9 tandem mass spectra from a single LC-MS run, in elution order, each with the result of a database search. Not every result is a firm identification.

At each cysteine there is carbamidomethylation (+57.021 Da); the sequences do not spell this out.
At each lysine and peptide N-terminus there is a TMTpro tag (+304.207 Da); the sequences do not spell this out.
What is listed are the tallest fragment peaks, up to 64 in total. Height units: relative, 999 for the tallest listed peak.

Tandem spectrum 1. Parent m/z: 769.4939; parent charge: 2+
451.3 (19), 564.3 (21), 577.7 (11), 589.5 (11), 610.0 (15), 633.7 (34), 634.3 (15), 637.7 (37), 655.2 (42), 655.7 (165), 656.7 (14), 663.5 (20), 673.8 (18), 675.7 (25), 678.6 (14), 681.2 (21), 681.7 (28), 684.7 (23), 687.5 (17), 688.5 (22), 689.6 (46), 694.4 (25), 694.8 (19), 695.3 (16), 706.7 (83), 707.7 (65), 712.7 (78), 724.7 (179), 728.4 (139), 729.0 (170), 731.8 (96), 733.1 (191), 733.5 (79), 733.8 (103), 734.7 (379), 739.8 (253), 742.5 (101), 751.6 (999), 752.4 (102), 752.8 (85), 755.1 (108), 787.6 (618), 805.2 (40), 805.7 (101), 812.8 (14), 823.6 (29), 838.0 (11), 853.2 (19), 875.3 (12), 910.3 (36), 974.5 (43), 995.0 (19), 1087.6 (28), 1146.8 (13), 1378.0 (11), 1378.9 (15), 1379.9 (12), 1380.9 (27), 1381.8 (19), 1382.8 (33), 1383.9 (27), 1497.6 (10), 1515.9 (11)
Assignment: SAEVLAVLK [45%]; else SQLIEVIK [15%]
The evidence is split between these peptides.
Neutral mass: 1536.973 Da
Peak labels (best match):
451.3 19 unknown
564.3 21 unknown
577.7 11 unknown
589.5 11 unknown
610.0 15 unknown
633.7 34 unknown
634.3 15 unknown
637.7 37 unknown
655.2 42 unknown
655.7 165 unknown
656.7 14 unknown
663.5 20 unknown
673.8 18 unknown
675.7 25 unknown
678.6 14 unknown
681.2 21 unknown
681.7 28 unknown
684.7 23 unknown
687.5 17 unknown
688.5 22 unknown
689.6 46 unknown
694.4 25 unknown
694.8 19 unknown
695.3 16 unknown
706.7 83 unknown
707.7 65 unknown
712.7 78 unknown
724.7 179 unknown
728.4 139 unknown
729.0 170 unknown
731.8 96 unknown
733.1 191 unknown
733.5 79 unknown
733.8 103 unknown
734.7 379 y4
739.8 253 unknown
742.5 101 unknown
751.6 999 unknown
752.4 102 unknown
752.8 85 unknown
755.1 108 unknown
787.6 618 unknown
805.2 40 unknown
805.7 101 unknown
812.8 14 unknown
823.6 29 unknown
838.0 11 unknown
853.2 19 unknown
875.3 12 unknown
910.3 36 unknown
974.5 43 b7
995.0 19 unknown
1087.6 28 b8
1146.8 13 unknown
1378.0 11 unknown
1378.9 15 unknown
1379.9 12 unknown
1380.9 27 unknown
1381.8 19 unknown
1382.8 33 unknown
1383.9 27 unknown
1497.6 10 unknown
1515.9 11 unknown

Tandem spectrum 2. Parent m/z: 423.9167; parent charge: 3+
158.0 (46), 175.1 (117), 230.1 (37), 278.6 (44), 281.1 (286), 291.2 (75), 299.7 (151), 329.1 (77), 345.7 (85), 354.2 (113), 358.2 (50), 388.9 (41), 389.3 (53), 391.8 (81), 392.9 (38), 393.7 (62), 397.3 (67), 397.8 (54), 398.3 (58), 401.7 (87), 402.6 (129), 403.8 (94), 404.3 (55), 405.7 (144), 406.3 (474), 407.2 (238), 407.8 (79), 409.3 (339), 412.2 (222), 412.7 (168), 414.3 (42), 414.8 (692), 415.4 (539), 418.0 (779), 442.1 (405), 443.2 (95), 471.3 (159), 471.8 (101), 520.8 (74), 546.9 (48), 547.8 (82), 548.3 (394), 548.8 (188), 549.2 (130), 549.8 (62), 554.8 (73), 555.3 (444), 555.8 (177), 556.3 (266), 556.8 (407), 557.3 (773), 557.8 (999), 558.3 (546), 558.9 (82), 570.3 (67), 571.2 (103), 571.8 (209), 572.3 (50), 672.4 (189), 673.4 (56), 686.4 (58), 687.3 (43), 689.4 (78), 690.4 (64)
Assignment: HRTELPGR [99%]
PTMs: only the fixed ones
Formula: C48[13C]7H93N17[15N]2O15
Precursor error: +0.7 ppm
Bond coverage: 4 of 7
Taxon: Streptomyces formicae
Neutral mass: 1268.728 Da
Order taken from the database: H1-R2, E4-L5, P6-G7
Peak labels:
158.0 46 unknown
175.1 117 y1
230.1 37 unknown
278.6 44 unknown
281.1 286 unknown
291.2 75 unknown
299.7 151 b2^2
329.1 77 y3
345.7 85 unknown
354.2 113 unknown
358.2 50 unknown
388.9 41 unknown
389.3 53 unknown
391.8 81 unknown
392.9 38 unknown
393.7 62 unknown
397.3 67 unknown
397.8 54 unknown
398.3 58 unknown
401.7 87 unknown
402.6 129 unknown
403.8 94 unknown
404.3 55 unknown
405.7 144 b4-H2O^2 or y7-H2O^2
406.3 474 unknown
407.2 238 unknown
407.8 79 unknown
409.3 339 unknown
412.2 222 unknown
412.7 168 unknown
414.3 42 a1
414.8 692 y7^2 or b4^2
415.4 539 unknown
418.0 779 parent-H2O^3
442.1 405 y4 or b1
443.2 95 unknown
471.3 159 b5^2
471.8 101 unknown
520.8 74 unknown
546.9 48 unknown
547.8 82 unknown
548.3 394 b7^2
548.8 188 unknown
549.2 130 unknown
549.8 62 unknown
554.8 73 unknown
555.3 444 unknown
555.8 177 unknown
556.3 266 unknown
556.8 407 unknown
557.3 773 unknown
557.8 999 unknown
558.3 546 unknown
558.9 82 unknown
570.3 67 a2
571.2 103 y5
571.8 209 unknown
572.3 50 unknown
672.4 189 y6
673.4 56 y6 M+1
686.4 58 unknown
687.3 43 unknown
689.4 78 unknown
690.4 64 unknown

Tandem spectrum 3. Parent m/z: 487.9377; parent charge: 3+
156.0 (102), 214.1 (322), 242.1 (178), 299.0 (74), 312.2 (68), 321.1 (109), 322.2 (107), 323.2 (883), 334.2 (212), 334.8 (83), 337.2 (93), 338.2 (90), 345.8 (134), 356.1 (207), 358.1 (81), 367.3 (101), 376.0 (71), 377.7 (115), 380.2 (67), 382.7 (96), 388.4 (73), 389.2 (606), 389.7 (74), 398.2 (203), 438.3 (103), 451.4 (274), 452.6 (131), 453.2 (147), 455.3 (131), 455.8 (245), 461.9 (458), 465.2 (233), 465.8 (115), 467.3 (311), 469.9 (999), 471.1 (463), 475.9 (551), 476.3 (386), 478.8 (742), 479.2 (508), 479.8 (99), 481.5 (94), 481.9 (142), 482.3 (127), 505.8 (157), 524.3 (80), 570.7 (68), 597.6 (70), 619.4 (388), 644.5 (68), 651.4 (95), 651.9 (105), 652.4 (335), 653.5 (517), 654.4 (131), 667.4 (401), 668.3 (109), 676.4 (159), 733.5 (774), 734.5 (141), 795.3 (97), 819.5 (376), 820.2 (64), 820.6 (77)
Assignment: SAGSTSPVPAQR [90%]
PTMs: only the fixed ones
Formula: C55[13C]7H105N17[15N]2O21
Precursor error: +0.3 ppm
Bond coverage: 3 of 11
Taxon: Streptomyces formicae
Neutral mass: 1460.791 Da
Order taken from the database: S1-T5, P7-Q11
Peak labels:
156.0 102 unknown
214.1 322 unknown
242.1 178 unknown
299.0 74 unknown
312.2 68 unknown
321.1 109 unknown
322.2 107 unknown
323.2 883 unknown
334.2 212 y6^2
334.8 83 unknown
337.2 93 unknown
338.2 90 unknown
345.8 134 unknown
356.1 207 y3-H2O
358.1 81 unknown
367.3 101 unknown
376.0 71 unknown
377.7 115 y7^2
380.2 67 unknown
382.7 96 unknown
388.4 73 unknown
389.2 606 b6-H2O^2
389.7 74 unknown
398.2 203 b6^2
438.3 103 unknown
451.4 274 unknown
452.6 131 unknown
453.2 147 y4-H2O
455.3 131 unknown
455.8 245 unknown
461.9 458 unknown
465.2 233 unknown
465.8 115 unknown
467.3 311 unknown
469.9 999 unknown
471.1 463 unknown
475.9 551 unknown
476.3 386 unknown
478.8 742 unknown
479.2 508 unknown
479.8 99 unknown
481.5 94 unknown
481.9 142 unknown
482.3 127 parent-H2O^3
505.8 157 unknown
524.3 80 unknown
570.7 68 unknown
597.6 70 unknown
619.4 388 unknown
644.5 68 b11^2
651.4 95 unknown
651.9 105 unknown
652.4 335 unknown
653.5 517 unknown
654.4 131 unknown
667.4 401 y6
668.3 109 y6 M+1
676.4 159 unknown
733.5 774 unknown
734.5 141 unknown
795.3 97 b6
819.5 376 unknown
820.2 64 unknown
820.6 77 unknown

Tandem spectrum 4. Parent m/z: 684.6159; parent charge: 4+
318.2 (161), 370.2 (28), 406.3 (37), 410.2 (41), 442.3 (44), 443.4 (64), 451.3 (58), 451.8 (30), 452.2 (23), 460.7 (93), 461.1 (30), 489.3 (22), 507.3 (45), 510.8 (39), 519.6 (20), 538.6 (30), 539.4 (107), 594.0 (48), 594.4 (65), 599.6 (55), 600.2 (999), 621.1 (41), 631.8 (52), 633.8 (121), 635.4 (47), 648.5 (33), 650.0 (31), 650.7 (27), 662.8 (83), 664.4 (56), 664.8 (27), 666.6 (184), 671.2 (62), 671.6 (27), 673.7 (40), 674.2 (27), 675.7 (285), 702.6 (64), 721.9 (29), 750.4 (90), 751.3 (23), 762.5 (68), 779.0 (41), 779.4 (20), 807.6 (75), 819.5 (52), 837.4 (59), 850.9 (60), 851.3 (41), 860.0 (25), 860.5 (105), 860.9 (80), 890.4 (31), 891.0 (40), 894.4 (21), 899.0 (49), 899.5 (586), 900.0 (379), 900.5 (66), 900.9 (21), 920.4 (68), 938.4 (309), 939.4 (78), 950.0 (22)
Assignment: TTQDSTPSGNDSYGHKK [99%]
PTMs: only the fixed ones
Formula: C98[13C]21H190N26[15N]6O40
Precursor error: +0.0 ppm
Bond coverage: 8 of 16
Taxon: Streptomyces formicae
Neutral mass: 2734.434 Da
Order taken from the database: P7-Y13, G14-K16
Peak labels:
318.2 161 b3^2
370.2 28 unknown
406.3 37 b1
410.2 41 unknown
442.3 44 unknown
443.4 64 unknown
451.3 58 y1
451.8 30 unknown
452.2 23 unknown
460.7 93 unknown
461.1 30 unknown
489.3 22 unknown
507.3 45 b2
510.8 39 unknown
519.6 20 unknown
538.6 30 unknown
539.4 107 y4^2
594.0 48 unknown
594.4 65 unknown
599.6 55 unknown
600.2 999 y11^3
621.1 41 unknown
631.8 52 unknown
633.8 121 y12^3
635.4 47 b3
648.5 33 unknown
650.0 31 unknown
650.7 27 unknown
662.8 83 y13^3
664.4 56 unknown
664.8 27 unknown
666.6 184 unknown
671.2 62 unknown
671.6 27 unknown
673.7 40 unknown
674.2 27 unknown
675.7 285 unknown
702.6 64 unknown
721.9 29 unknown
750.4 90 b4
751.3 23 b4 M+1
762.5 68 unknown
779.0 41 unknown
779.4 20 unknown
807.6 75 unknown
819.5 52 unknown
837.4 59 b5
850.9 60 unknown
851.3 41 unknown
860.0 25 unknown
860.5 105 unknown
860.9 80 unknown
890.4 31 unknown
891.0 40 unknown
894.4 21 unknown
899.0 49 unknown
899.5 586 y11^2
900.0 379 unknown
900.5 66 unknown
900.9 21 unknown
920.4 68 unknown
938.4 309 b6
939.4 78 b6 M+1
950.0 22 unknown

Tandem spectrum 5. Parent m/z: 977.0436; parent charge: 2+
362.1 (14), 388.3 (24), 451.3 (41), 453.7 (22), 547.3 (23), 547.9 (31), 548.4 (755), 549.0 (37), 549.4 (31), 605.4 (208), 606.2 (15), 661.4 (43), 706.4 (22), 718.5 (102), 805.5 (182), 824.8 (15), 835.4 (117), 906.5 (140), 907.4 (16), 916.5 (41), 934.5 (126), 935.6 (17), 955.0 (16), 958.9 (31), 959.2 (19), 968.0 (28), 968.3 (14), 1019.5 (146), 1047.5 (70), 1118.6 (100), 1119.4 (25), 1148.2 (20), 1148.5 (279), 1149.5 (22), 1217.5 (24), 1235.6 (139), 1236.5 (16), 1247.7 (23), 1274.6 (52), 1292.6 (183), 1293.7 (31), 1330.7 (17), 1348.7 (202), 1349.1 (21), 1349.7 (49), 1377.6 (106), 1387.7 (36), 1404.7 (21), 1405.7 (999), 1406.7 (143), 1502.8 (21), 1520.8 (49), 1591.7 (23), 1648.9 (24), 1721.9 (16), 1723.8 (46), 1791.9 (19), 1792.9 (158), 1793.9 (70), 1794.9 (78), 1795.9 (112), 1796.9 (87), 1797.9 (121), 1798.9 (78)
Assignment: GAGDTEALESGLPK [99%]
PTMs: only the fixed ones
Formula: C72[13C]14H143N17[15N]4O29
Precursor error: +0.8 ppm
Bond coverage: 12 of 13
Taxon: Streptomyces formicae
Neutral mass: 1952.073 Da
Order taken from the database: G3-D4
Peak labels:
362.1 14 unknown
388.3 24 unknown
451.3 41 y1
453.7 22 unknown
547.3 23 unknown
547.9 31 unknown
548.4 755 y2
549.0 37 unknown
549.4 31 unknown
605.4 208 b4
606.2 15 b4 M+1
661.4 43 y3
706.4 22 b5
718.5 102 y4
805.5 182 y5
824.8 15 unknown
835.4 117 b6
906.5 140 b7
907.4 16 b7 M+1
916.5 41 y6-H2O
934.5 126 y6
935.6 17 y6 M+1
955.0 16 unknown
958.9 31 unknown
959.2 19 unknown
968.0 28 parent-H2O^2
968.3 14 unknown
1019.5 146 b8
1047.5 70 y7
1118.6 100 y8
1119.4 25 y8 M+1
1148.2 20 unknown
1148.5 279 b9
1149.5 22 b9 M+1
1217.5 24 b10-H2O
1235.6 139 b10
1236.5 16 b10 M+1
1247.7 23 y9
1274.6 52 b11-H2O
1292.6 183 b11
1293.7 31 b11 M+1
1330.7 17 y10-H2O
1348.7 202 y10
1349.1 21 unknown
1349.7 49 unknown
1377.6 106 a12
1387.7 36 b12-H2O
1404.7 21 unknown
1405.7 999 b12
1406.7 143 b12 M+1
1502.8 21 unknown
1520.8 49 y12
1591.7 23 y13
1648.9 24 unknown
1721.9 16 unknown
1723.8 46 unknown
1791.9 19 unknown
1792.9 158 unknown
1793.9 70 unknown
1794.9 78 unknown
1795.9 112 unknown
1796.9 87 unknown
1797.9 121 unknown
1798.9 78 unknown

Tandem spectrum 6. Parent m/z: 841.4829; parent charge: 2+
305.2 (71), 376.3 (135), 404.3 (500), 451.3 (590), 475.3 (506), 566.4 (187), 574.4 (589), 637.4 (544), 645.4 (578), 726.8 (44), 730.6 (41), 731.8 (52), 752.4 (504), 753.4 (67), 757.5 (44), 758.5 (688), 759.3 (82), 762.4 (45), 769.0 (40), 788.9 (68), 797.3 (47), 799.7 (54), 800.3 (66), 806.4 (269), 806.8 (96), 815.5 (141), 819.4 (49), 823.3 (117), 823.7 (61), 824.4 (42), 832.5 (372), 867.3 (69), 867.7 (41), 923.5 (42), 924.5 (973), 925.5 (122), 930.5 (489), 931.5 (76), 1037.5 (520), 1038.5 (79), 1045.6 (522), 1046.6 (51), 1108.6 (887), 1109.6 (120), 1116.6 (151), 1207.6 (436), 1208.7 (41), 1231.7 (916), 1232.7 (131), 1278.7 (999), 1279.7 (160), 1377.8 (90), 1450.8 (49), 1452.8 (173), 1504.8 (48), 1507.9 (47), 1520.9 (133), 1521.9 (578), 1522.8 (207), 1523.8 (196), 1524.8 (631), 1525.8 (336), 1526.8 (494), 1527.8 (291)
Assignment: VAVAIGDDADK [99%]
PTMs: only the fixed ones
Formula: C61[13C]14H126N14[15N]4O24
Precursor error: -1.8 ppm
Bond coverage: 10 of 10
Taxon: Streptomyces formicae
Neutral mass: 1680.951 Da
Order taken from the database: none
Peak labels:
305.2 71 unknown
376.3 135 a1
404.3 500 b1
451.3 590 y1
475.3 506 b2
566.4 187 y2
574.4 589 b3
637.4 544 y3
645.4 578 b4
726.8 44 unknown
730.6 41 a5
731.8 52 unknown
752.4 504 y4
753.4 67 y4 M+1
757.5 44 unknown
758.5 688 b5
759.3 82 b5 M+1
762.4 45 unknown
769.0 40 unknown
788.9 68 unknown
797.3 47 unknown
799.7 54 unknown
800.3 66 unknown
806.4 269 unknown
806.8 96 unknown
815.5 141 b6
819.4 49 unknown
823.3 117 unknown
823.7 61 unknown
824.4 42 unknown
832.5 372 parent-H2O^2
867.3 69 y5
867.7 41 unknown
923.5 42 unknown
924.5 973 y6
925.5 122 y6 M+1
930.5 489 b7
931.5 76 b7 M+1
1037.5 520 y7
1038.5 79 y7 M+1
1045.6 522 b8
1046.6 51 b8 M+1
1108.6 887 y8
1109.6 120 y8 M+1
1116.6 151 b9
1207.6 436 y9
1208.7 41 y9 M+1
1231.7 916 b10
1232.7 131 b10 M+1
1278.7 999 y10
1279.7 160 y10 M+1
1377.8 90 unknown
1450.8 49 unknown
1452.8 173 unknown
1504.8 48 unknown
1507.9 47 unknown
1520.9 133 unknown
1521.9 578 unknown
1522.8 207 unknown
1523.8 196 unknown
1524.8 631 unknown
1525.8 336 unknown
1526.8 494 unknown
1527.8 291 unknown

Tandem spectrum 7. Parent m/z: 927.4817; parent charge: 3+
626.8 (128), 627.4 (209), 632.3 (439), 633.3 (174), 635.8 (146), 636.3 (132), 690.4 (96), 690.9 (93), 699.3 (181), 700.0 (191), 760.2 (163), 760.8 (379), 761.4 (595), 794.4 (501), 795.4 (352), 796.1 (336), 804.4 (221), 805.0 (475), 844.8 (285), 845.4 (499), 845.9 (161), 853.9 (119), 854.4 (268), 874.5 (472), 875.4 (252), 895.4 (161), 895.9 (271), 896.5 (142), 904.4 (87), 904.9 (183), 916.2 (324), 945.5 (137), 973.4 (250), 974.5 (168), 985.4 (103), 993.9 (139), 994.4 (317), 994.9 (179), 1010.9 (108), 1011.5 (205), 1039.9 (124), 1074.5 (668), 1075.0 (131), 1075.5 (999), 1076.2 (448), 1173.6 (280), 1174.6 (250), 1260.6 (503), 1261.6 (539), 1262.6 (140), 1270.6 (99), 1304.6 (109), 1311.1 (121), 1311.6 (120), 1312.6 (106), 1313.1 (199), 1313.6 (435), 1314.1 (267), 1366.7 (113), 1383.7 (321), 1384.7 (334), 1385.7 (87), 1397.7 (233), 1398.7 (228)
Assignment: FNLDFGGNTLHSVTVNGAPATTSR [90%]
PTMs: only the fixed ones
Formula: C115[13C]7H191N33[15N]2O39
Precursor error: +0.7 ppm
Bond coverage: 10 of 23
Taxon: Streptomyces formicae
Neutral mass: 2779.423 Da
Order taken from the database: F1-D4, F5-T9, G17-A18, P19-R24
Peak labels:
626.8 128 unknown
627.4 209 unknown
632.3 439 y6
633.3 174 y6 M+1
635.8 146 unknown
636.3 132 unknown
690.4 96 unknown
690.9 93 unknown
699.3 181 y14^2
700.0 191 unknown
760.2 163 y8
760.8 379 unknown
761.4 595 unknown
794.4 501 b4
795.4 352 unknown
796.1 336 unknown
804.4 221 b12^2
805.0 475 unknown
844.8 285 unknown
845.4 499 unknown
845.9 161 unknown
853.9 119 b13^2
854.4 268 unknown
874.5 472 y9
875.4 252 y9 M+1
895.4 161 b14-H2O^2
895.9 271 unknown
896.5 142 unknown
904.4 87 b14^2
904.9 183 unknown
916.2 324 unknown
945.5 137 unknown
973.4 250 y10
974.5 168 y10 M+1
985.4 103 unknown
993.9 139 unknown
994.4 317 y20^2
994.9 179 unknown
1010.9 108 unknown
1011.5 205 b16^2
1039.9 124 unknown
1074.5 668 y11
1075.0 131 unknown
1075.5 999 b18^2
1076.2 448 unknown
1173.6 280 y12
1174.6 250 y12 M+1
1260.6 503 y13
1261.6 539 unknown
1262.6 140 unknown
1270.6 99 b9
1304.6 109 unknown
1311.1 121 unknown
1311.6 120 unknown
1312.6 106 unknown
1313.1 199 unknown
1313.6 435 unknown
1314.1 267 unknown
1366.7 113 b10-NH3
1383.7 321 b10
1384.7 334 b10 M+1
1385.7 87 unknown
1397.7 233 y14
1398.7 228 y14 M+1

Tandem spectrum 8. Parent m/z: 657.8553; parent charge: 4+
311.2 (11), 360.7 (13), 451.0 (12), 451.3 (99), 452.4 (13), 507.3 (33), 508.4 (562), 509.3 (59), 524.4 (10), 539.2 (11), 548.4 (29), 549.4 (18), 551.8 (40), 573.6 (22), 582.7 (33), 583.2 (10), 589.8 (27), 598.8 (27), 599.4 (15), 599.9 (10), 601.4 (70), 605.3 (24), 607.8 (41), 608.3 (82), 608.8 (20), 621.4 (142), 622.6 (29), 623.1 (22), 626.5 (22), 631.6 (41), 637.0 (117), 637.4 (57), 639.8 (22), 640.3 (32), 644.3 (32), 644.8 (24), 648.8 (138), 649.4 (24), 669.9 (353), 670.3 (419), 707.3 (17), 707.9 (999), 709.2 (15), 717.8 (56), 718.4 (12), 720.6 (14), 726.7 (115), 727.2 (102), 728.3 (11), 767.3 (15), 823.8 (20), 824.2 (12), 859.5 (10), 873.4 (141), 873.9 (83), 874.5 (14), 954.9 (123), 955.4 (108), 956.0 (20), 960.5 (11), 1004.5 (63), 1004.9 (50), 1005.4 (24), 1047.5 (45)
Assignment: TFACEHEGVVPDVYVLGK [90%]
PTMs: only the fixed ones
Formula: C107[13C]14H188N24[15N]4O34S
Precursor error: +0.2 ppm
Bond coverage: 6 of 17
Taxon: Streptomyces formicae
Neutral mass: 2627.392 Da
Order taken from the database: T1-V10, P11-V13
Peak labels:
311.2 11 unknown
360.7 13 unknown
451.0 12 unknown
451.3 99 y1
452.4 13 y1 M+1
507.3 33 unknown
508.4 562 y2
509.3 59 y2 M+1
524.4 10 unknown
539.2 11 unknown
548.4 29 unknown
549.4 18 unknown
551.8 40 unknown
573.6 22 unknown
582.7 33 unknown
583.2 10 unknown
589.8 27 unknown
598.8 27 unknown
599.4 15 unknown
599.9 10 unknown
601.4 70 unknown
605.3 24 unknown
607.8 41 unknown
608.3 82 unknown
608.8 20 unknown
621.4 142 y3
622.6 29 unknown
623.1 22 unknown
626.5 22 unknown
631.6 41 unknown
637.0 117 unknown
637.4 57 unknown
639.8 22 unknown
640.3 32 unknown
644.3 32 unknown
644.8 24 unknown
648.8 138 unknown
649.4 24 unknown
669.9 353 unknown
670.3 419 unknown
707.3 17 unknown
707.9 999 unknown
709.2 15 unknown
717.8 56 b10^2
718.4 12 unknown
720.6 14 unknown
726.7 115 unknown
727.2 102 unknown
728.3 11 unknown
767.3 15 unknown
823.8 20 unknown
824.2 12 unknown
859.5 10 unknown
873.4 141 b13^2
873.9 83 unknown
874.5 14 unknown
954.9 123 b14^2
955.4 108 unknown
956.0 20 unknown
960.5 11 unknown
1004.5 63 b15^2
1004.9 50 unknown
1005.4 24 unknown
1047.5 45 unknown

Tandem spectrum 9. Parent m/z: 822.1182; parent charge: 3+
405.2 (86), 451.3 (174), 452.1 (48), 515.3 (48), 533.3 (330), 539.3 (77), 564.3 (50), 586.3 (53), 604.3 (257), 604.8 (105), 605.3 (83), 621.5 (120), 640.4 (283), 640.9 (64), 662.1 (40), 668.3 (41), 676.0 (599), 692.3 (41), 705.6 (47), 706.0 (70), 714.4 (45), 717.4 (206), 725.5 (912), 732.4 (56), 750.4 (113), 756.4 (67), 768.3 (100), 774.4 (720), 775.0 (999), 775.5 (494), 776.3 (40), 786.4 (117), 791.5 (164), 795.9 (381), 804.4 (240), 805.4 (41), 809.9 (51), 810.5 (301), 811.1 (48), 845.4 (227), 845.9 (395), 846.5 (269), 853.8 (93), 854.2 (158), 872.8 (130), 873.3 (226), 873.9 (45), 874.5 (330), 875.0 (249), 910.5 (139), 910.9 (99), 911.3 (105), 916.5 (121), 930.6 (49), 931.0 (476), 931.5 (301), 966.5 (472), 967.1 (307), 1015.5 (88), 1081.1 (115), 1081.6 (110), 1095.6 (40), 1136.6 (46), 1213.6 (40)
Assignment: ADADFATVLAAVVAAGIAQTER [90%]
PTMs: only the fixed ones
Formula: C102[13C]7H179N27[15N]2O35
Precursor error: +1.4 ppm
Bond coverage: 13 of 21
Taxon: Streptomyces formicae
Neutral mass: 2463.333 Da
Order taken from the database: A1-V8, E21-R22
Peak labels:
405.2 86 y3
451.3 174 unknown
452.1 48 unknown
515.3 48 y4-H2O
533.3 330 y4
539.3 77 unknown
564.3 50 unknown
586.3 53 y5-H2O
604.3 257 y5
604.8 105 b9^2
605.3 83 unknown
621.5 120 unknown
640.4 283 b10^2
640.9 64 unknown
662.1 40 unknown
668.3 41 unknown
676.0 599 b11^2
692.3 41 unknown
705.6 47 unknown
706.0 70 unknown
714.4 45 unknown
717.4 206 y6
725.5 912 b12^2
732.4 56 unknown
750.4 113 unknown
756.4 67 y7-H2O
768.3 100 unknown
774.4 720 y7
775.0 999 b13^2
775.5 494 unknown
776.3 40 unknown
786.4 117 unknown
791.5 164 unknown
795.9 381 unknown
804.4 240 unknown
805.4 41 unknown
809.9 51 unknown
810.5 301 b14^2
811.1 48 unknown
845.4 227 y8
845.9 395 b15^2
846.5 269 unknown
853.8 93 unknown
854.2 158 unknown
872.8 130 unknown
873.3 226 unknown
873.9 45 unknown
874.5 330 b16^2
875.0 249 unknown
910.5 139 unknown
910.9 99 unknown
911.3 105 unknown
916.5 121 y9
930.6 49 unknown
931.0 476 b17^2
931.5 301 unknown
966.5 472 b18^2
967.1 307 unknown
1015.5 88 y10
1081.1 115 b20^2
1081.6 110 unknown
1095.6 40 b8
1136.6 46 b21-H2O^2
1213.6 40 unknown

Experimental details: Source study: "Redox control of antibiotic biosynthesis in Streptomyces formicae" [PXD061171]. The analysed material came from Streptomyces formicae. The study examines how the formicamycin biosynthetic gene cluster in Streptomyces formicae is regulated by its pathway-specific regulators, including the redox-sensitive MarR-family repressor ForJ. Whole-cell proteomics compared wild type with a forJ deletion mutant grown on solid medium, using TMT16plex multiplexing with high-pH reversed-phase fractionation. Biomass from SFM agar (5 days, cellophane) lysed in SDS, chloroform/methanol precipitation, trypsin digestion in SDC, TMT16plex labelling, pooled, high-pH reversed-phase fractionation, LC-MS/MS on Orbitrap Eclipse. Recorded for this sample: material: whole-cell biomass; medium: SFM agar; time: 5 days growth. Proteolysis was carried out with trypsin. MS instrument: Orbitrap Eclipse | fragmentation: CID. Fragment m/z values are accurate only to about 0.5.